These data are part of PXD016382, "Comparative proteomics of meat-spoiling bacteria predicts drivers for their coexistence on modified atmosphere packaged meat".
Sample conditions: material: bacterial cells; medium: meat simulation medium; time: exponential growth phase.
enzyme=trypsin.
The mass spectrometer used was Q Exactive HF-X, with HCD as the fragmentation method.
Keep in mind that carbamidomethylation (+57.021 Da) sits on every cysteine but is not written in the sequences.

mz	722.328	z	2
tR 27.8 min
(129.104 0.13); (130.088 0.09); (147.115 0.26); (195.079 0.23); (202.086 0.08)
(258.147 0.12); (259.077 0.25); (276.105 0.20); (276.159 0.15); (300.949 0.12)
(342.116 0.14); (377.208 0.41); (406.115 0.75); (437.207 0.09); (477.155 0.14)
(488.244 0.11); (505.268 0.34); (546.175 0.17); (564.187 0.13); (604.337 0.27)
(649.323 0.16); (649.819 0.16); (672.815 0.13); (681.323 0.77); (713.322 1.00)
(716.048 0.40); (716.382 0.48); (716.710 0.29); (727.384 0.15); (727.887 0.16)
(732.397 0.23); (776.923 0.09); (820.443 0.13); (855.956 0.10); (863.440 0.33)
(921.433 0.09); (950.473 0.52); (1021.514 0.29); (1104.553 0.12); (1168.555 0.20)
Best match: QM[Oxidation]M[Oxidation]ASMQVQTEK, almost certain
Chemical formula: C56H98N16O22S3
Matched intensity: 61%
Bond coverage: 10 of 11
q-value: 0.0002
From protein: UPF0154 protein RAK27_05755 (RAK27_05755, A0AAW9JWY2)
Protein positions: 62-73
Species: Carnobacterium maltaromaticum
Neutral mass: 1442.641 Da
Peak annotations:
713.322: prec-18(2+)
406.115: b_3-17
950.473: y_8
377.208: y_3
505.268: y_4
863.440: y_7
1021.514: y_9
604.337: y_5
147.115: y_1
259.077: b_2-17
732.397: y_6
1168.555: y_10
276.105: b_2
276.159: y_2
477.155: b_4-17
564.187: b_5-17
129.104: y_1-18
258.147: y_2-18
1104.553: y_10-64
488.244: y_4-17
130.088: y_1-17